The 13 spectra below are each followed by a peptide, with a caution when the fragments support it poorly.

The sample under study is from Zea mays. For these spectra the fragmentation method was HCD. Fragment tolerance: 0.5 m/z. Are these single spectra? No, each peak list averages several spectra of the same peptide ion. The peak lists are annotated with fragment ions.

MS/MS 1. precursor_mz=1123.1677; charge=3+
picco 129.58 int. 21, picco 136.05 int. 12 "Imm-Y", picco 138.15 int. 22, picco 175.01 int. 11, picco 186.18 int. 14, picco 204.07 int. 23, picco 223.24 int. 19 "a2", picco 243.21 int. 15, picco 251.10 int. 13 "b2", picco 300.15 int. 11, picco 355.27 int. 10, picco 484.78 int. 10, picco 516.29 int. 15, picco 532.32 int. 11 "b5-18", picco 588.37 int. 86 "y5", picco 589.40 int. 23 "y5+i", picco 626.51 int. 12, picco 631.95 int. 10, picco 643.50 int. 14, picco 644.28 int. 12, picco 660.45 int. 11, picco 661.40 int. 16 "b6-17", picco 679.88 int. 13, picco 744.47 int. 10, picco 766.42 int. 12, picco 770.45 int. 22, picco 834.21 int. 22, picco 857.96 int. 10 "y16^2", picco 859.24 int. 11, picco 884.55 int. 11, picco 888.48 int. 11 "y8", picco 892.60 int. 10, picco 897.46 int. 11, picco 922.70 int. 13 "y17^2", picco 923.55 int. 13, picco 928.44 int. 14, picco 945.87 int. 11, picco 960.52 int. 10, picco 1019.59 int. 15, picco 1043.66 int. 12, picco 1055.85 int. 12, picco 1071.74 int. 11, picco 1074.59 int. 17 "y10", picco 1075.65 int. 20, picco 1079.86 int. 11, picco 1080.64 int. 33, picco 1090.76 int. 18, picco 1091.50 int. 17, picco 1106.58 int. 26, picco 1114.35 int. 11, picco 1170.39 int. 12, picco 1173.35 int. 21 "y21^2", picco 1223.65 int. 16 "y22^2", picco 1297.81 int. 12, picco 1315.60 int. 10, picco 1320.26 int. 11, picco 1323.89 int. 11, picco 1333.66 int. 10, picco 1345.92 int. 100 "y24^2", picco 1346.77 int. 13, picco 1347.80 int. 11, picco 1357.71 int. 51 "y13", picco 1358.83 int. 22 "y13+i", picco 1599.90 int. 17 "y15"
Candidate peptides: {"SYGQNQPFTWNNSEDNKPSVGEQGDPWASK": "fairly high, 90%"}

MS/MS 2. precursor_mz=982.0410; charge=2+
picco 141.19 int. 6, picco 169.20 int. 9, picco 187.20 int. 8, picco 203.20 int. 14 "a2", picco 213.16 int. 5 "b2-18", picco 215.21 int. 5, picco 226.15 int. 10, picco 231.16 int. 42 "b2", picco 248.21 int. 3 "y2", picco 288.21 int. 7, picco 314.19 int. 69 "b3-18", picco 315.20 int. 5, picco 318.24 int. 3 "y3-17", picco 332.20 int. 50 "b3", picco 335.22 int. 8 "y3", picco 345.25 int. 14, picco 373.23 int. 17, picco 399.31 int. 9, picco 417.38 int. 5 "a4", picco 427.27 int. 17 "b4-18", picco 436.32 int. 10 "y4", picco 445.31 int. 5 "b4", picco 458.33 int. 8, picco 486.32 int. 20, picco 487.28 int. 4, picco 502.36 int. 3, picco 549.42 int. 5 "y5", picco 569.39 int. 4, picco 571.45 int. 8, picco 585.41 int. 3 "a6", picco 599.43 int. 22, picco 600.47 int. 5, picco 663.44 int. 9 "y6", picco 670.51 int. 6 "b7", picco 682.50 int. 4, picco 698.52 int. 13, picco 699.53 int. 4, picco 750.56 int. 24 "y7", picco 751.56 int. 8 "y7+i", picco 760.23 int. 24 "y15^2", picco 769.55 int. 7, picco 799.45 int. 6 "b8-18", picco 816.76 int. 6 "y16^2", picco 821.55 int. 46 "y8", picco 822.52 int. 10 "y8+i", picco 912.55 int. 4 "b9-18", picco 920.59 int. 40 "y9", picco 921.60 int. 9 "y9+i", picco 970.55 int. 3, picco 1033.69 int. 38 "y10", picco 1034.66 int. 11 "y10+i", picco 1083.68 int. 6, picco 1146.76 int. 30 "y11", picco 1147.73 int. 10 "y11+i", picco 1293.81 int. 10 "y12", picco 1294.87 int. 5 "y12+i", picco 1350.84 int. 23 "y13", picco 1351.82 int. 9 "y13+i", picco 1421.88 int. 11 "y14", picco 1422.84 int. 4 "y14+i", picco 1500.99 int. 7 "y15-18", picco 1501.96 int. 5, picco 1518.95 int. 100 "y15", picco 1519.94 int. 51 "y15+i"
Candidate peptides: {"TETLPAGFLLVASNLTSTK": "high, 99%"}

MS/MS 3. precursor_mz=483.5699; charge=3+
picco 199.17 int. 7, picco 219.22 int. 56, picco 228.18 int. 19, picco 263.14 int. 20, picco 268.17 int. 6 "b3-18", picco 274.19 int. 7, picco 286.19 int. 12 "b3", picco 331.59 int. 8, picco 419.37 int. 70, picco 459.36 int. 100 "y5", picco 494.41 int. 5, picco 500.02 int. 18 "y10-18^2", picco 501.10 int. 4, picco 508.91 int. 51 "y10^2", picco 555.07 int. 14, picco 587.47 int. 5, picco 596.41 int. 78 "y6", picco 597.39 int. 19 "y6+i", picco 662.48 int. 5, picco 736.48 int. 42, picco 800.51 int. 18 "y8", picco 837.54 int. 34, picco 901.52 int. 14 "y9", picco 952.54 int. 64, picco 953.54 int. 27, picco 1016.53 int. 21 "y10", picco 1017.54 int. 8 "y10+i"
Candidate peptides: {"SVVFDTGM[Oxidation]HGLGGR": "fairly high, 90%"}

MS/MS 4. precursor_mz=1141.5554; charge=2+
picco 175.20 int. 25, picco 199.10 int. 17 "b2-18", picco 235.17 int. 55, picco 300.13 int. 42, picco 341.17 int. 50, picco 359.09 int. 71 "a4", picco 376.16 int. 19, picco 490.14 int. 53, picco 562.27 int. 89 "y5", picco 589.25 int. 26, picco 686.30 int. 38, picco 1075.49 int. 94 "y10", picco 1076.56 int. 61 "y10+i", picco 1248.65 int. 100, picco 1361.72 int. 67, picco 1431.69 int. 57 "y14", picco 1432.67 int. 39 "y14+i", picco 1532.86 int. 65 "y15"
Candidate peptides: {"SEGLSFETAIGDSPTIDLTSNK": "low, 60%", "something unlisted": "low, 40%"}

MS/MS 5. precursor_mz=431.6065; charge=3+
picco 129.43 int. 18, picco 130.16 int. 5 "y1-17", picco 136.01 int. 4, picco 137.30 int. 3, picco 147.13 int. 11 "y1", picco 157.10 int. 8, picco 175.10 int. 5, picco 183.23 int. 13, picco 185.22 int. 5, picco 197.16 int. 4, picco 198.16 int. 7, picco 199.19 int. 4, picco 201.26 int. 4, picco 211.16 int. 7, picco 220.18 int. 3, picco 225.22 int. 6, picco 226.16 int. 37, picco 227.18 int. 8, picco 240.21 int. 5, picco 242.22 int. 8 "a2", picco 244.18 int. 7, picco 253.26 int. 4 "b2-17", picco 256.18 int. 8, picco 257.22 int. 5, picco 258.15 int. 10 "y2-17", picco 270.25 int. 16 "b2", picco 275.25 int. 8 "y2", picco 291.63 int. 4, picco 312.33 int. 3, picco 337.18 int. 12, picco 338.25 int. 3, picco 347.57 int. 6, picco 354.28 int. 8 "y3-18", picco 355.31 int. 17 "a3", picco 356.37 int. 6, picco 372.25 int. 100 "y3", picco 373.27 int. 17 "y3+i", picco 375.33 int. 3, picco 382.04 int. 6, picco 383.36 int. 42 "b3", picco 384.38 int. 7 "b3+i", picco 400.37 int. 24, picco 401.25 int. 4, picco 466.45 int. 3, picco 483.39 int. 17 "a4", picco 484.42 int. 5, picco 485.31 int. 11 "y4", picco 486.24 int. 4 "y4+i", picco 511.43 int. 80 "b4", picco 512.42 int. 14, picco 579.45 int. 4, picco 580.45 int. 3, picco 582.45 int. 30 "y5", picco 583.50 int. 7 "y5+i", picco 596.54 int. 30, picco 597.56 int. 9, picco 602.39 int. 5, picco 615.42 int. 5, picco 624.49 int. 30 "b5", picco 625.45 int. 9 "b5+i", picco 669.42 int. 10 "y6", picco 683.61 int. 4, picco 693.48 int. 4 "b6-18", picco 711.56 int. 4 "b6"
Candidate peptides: {"RLIQLSPLPQK": "high, 99%"}

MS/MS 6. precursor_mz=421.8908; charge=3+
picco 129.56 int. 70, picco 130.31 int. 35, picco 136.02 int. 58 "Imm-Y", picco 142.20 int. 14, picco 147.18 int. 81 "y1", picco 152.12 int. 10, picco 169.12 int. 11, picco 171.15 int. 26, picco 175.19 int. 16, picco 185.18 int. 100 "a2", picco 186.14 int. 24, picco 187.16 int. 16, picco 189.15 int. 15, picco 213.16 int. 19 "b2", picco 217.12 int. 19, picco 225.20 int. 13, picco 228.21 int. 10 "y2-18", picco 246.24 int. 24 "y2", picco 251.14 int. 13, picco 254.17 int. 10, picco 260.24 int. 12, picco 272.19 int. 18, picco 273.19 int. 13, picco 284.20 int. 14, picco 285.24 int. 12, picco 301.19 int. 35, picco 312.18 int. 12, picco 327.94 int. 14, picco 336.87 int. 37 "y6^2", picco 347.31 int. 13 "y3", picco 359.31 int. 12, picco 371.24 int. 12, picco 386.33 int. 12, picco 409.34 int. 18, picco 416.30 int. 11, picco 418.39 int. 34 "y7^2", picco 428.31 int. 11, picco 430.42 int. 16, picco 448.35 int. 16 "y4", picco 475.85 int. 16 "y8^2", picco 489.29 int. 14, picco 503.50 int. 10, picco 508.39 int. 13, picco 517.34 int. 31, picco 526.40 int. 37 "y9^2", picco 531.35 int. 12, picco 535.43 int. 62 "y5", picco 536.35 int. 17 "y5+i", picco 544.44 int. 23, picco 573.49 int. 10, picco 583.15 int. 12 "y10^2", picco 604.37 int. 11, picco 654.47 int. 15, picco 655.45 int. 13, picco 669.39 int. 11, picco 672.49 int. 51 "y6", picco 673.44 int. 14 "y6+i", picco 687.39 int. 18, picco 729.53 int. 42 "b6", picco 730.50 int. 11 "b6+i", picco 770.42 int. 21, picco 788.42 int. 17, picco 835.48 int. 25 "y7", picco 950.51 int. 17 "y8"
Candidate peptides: {"VLTDYHSTTVK": "high, 99%"}

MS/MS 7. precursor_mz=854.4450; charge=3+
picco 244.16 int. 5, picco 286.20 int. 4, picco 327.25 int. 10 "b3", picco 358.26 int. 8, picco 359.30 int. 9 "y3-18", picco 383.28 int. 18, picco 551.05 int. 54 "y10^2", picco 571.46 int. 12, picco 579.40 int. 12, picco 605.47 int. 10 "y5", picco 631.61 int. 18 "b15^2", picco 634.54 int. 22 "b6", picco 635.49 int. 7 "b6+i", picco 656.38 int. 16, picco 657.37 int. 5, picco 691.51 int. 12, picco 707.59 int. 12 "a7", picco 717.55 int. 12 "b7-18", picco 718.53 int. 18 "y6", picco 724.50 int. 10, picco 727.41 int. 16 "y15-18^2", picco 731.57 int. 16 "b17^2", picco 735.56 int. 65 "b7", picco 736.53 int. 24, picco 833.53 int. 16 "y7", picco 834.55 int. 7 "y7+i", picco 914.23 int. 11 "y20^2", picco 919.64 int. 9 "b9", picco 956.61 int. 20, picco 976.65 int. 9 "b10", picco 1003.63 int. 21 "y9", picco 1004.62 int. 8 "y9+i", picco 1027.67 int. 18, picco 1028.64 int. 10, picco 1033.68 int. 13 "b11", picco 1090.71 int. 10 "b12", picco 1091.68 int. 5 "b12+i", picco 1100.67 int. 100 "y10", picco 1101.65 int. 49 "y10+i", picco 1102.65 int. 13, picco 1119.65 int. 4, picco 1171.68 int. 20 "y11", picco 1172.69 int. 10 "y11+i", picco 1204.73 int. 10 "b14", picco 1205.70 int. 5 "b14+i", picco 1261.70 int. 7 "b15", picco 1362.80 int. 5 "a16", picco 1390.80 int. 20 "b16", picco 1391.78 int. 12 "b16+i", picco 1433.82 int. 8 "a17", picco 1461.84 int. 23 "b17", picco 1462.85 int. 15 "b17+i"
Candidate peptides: {"RLGPPLTPSGGGGGGEAPGLDLEVETK": "high, 99%"}

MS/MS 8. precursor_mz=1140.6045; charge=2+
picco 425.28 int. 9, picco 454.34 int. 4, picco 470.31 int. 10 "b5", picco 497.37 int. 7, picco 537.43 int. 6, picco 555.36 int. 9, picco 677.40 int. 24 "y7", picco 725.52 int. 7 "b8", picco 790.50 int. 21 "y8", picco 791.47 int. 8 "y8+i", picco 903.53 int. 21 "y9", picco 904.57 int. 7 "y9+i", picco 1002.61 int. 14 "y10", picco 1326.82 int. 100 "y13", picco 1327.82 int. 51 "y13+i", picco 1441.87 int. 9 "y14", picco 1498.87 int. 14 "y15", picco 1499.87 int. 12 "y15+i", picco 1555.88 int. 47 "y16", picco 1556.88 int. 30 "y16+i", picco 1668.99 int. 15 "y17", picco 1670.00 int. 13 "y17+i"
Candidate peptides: {"VEAAVAALGGDPQVVILGAGMDAR": "fairly high, 90%"}

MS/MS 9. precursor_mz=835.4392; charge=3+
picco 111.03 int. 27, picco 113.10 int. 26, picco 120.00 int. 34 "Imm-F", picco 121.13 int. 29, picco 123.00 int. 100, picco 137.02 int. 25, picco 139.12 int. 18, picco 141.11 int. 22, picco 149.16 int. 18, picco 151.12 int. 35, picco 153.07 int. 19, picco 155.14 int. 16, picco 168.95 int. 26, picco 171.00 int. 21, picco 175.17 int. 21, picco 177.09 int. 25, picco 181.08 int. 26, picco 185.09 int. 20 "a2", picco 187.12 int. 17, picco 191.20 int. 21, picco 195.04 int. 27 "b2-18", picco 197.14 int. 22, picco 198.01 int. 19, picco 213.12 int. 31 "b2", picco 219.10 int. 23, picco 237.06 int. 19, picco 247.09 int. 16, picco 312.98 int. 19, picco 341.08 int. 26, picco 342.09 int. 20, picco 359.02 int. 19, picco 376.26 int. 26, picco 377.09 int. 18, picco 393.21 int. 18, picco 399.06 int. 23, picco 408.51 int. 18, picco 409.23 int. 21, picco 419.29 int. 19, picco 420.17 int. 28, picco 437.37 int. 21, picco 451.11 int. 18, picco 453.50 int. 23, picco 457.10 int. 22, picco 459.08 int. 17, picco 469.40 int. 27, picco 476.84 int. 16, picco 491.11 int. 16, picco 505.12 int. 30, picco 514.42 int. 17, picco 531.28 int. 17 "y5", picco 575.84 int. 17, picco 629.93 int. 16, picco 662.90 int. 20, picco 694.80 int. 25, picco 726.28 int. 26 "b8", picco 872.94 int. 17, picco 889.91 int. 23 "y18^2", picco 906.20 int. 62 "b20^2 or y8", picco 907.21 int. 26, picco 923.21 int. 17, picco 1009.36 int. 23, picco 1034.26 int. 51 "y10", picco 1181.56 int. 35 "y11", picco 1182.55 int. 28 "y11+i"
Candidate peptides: {"VIEAGANAIVAGSAVFGAPDYAEAIK": "fairly high, 90%"}

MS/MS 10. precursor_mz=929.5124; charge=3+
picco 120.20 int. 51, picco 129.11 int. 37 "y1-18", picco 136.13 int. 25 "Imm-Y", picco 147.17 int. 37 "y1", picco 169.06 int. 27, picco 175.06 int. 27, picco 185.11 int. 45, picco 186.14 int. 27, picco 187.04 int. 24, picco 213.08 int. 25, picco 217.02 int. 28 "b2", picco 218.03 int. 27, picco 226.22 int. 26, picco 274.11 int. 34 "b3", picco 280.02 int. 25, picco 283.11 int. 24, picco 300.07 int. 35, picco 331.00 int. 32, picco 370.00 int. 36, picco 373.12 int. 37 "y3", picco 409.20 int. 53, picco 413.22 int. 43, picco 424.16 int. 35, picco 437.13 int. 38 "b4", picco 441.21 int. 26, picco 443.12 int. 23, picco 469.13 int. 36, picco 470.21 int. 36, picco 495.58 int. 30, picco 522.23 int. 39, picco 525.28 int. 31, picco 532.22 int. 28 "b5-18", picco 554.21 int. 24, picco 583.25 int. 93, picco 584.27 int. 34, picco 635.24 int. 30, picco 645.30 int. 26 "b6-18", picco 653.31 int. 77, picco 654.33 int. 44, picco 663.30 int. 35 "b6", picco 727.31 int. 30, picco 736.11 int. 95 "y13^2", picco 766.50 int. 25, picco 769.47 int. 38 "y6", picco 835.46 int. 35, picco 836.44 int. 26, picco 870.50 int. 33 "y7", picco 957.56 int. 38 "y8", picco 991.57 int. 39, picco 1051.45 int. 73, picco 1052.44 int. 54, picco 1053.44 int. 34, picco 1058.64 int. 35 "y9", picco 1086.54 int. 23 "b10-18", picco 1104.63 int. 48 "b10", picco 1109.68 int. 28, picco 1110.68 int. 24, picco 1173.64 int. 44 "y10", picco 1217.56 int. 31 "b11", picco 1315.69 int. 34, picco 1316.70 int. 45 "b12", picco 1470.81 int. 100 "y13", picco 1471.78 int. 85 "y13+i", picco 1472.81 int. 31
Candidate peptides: {"TDGYLIKPQ[Deamidated]SLVPSLDTSTWPLLLK": "high, 99%"}

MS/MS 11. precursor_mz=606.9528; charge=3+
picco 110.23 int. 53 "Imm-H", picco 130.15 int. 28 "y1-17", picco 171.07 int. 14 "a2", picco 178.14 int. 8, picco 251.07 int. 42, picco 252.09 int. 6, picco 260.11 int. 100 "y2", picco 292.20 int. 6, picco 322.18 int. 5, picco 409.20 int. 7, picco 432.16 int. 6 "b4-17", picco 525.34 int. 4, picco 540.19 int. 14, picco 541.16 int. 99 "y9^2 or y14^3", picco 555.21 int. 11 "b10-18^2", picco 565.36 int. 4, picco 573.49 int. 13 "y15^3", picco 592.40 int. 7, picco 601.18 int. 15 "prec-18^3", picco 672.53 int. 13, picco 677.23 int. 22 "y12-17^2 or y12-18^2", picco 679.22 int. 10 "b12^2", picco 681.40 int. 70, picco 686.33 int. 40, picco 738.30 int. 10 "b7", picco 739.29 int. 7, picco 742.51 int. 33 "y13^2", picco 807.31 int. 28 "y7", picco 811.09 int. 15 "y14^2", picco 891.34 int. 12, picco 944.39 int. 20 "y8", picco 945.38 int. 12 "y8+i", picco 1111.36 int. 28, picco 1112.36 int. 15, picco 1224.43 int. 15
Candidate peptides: {"TPHISAMHHDETSDLK": "fairly high, 90%"}

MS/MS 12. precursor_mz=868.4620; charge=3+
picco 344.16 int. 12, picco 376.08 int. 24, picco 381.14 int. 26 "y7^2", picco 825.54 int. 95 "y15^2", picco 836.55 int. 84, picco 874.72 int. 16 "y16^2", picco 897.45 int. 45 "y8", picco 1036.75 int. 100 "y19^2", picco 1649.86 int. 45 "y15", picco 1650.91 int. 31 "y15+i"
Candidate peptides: {"VFLDGPPEVPLDSIQVHLANVESK": "low, 60%", "something unlisted": "low, 40%"}

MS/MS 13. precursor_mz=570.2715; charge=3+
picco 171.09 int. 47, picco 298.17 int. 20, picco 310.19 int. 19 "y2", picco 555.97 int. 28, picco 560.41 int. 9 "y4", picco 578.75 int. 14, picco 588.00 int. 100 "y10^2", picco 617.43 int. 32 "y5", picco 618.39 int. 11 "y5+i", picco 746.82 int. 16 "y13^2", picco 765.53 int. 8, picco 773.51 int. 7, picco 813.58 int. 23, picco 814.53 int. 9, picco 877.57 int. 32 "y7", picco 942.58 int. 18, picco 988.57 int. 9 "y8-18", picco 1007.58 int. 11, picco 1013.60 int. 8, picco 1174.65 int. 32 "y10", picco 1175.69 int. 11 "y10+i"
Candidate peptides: {"TDFGNPAELM[Oxidation]GLHYK": "fairly high, 90%"}